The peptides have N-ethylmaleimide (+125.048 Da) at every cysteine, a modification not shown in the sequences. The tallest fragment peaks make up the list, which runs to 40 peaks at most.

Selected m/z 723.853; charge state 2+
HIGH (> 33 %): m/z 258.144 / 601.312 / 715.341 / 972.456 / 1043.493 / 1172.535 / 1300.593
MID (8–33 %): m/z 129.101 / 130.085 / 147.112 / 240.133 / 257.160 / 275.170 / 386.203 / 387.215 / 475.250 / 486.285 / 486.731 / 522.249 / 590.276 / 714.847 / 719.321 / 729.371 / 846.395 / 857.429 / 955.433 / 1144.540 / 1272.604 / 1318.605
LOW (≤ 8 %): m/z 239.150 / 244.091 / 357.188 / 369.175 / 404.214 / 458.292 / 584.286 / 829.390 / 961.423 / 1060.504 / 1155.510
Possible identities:
* RMVVDQQDAEQK: 0.99
Modifications: none | Matched intensity: 94% | Backbone bonds with an ion: 9 of 11 | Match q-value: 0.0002 | From protein: Dynein heavy chain, cytoplasmic (FGENESH: predicted gene_1.107, A0A0K3CAS4) | Observed mass: 1445.691 Da | Residues whose order the peaks leave open: R1-V3
Assigned peaks: 147.112 = y1 | 275.170 = y2 | 404.214 = y3 | 475.250 = y4 | 590.276 = y5 | 846.395 = y7 | 961.423 = y8 | 387.215 = b3 | 486.285 = b4 | 601.312 = b5 | 729.371 = b6 | 857.429 = b7 | 972.456 = b8 | 486.731 = b8^2 | 1043.493 = b9 | 522.249 = b9^2 | 1172.535 = b10 | 1300.593 = b11 | 129.101 = y1-H2O | 130.085 = y1-NH3 | 257.160 = y2-H2O | 258.144 = y2-NH3 | 386.203 = y3-H2O | 584.286 = b5-NH3 | 955.433 = b8-NH3 | 1155.510 = b10-NH3 | 458.292 = a4 | 1144.540 = a10 | 1272.604 = a11 | 714.847 = precursor-H2O^2 | 715.341 = precursor-NH3^2 | 244.091 = internal DQ

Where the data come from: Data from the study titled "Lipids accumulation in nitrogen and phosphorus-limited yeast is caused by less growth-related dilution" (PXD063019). The study covers Yarrowia lipolytica and Rhodotorula toruloides. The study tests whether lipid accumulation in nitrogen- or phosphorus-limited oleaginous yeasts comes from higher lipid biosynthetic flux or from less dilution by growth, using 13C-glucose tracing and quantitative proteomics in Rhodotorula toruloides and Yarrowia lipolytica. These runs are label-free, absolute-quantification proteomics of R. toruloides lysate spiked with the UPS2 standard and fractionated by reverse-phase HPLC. Conditions of this sample: strain: IFO0880; material: cells; method: label-free data-dependent acquisition, Orbitrap Fusion Lumos. The protein sample was treated with trypsin for digestion. Fragmentation by HCD.